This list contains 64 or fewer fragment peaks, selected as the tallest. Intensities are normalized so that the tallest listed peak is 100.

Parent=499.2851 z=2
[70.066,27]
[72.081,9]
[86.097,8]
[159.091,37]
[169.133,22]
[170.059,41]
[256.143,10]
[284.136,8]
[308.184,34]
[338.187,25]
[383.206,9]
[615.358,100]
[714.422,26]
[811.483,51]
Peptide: WPVPVFPR
Match confidence: 90%
Modified residues: none; Chemical formula: C51H72N12O9; Calculated mass: 996.5545 Da; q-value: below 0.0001
Fragment matches:
ion	m/z
y5	615.358
y5^2	308.184
y6	714.422
y7	811.483
b2	284.136
b3	383.206
a2	256.143
imm P	70.066
imm V	72.081
imm W	159.091

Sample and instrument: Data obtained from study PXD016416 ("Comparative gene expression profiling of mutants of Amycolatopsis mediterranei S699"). Species of origin: Amycolatopsis mediterranei S699. Sample conditions: material: cells. Peptides were generated by digestion with trypsin. The peptides were measured on Q Exactive.